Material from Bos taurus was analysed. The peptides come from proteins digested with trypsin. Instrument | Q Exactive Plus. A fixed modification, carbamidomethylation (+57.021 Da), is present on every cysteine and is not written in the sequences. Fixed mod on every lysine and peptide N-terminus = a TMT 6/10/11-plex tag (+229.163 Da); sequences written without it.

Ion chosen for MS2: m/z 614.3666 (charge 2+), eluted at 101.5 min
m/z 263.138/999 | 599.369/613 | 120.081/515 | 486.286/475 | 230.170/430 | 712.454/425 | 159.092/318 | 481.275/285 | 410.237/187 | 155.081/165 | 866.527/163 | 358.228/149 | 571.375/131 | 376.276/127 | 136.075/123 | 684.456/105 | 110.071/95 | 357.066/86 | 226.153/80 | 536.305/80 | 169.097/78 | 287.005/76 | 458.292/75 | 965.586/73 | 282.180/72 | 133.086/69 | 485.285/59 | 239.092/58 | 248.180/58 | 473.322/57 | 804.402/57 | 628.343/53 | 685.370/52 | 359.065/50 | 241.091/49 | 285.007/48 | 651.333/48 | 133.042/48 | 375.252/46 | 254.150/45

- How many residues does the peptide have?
  9 residues.

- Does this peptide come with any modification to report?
  Negative.

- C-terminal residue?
  Phenylalanine (F)

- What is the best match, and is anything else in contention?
    QQLIPGVPF, probability 99%

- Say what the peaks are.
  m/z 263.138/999 y2+ | 599.369/613 b3+ | 120.081/515 F immonium | 486.286/475 b2+ | 230.170/430 cleaved tag | 712.454/425 b4+ | 159.092/318 ? | 481.275/285 ? | 410.237/187 ? | 155.081/165 int. PG | 866.527/163 b6+ | 358.228/149 b1+ | 571.375/131 a3+ | 376.276/127 ? | 136.075/123 ? | 684.456/105 a4+ | 110.071/95 ? | 357.066/86 ? | 226.153/80 ? | 536.305/80 ? | 169.097/78 ? | 287.005/76 ? | 458.292/75 a2+ | 965.586/73 ? | 282.180/72 ? | 133.086/69 ? | 485.285/59 ? | 239.092/58 ? | 248.180/58 ? | 473.322/57 ? | 804.402/57 ? | 628.343/53 ? | 685.370/52 ? | 359.065/50 ? | 241.091/49 ? | 285.007/48 ? | 651.333/48 ? | 133.042/48 ? | 375.252/46 ? | 254.150/45 int. PGV

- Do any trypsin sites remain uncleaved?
  No site was missed.

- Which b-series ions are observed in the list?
  b1, b2, b3, b4 and b6.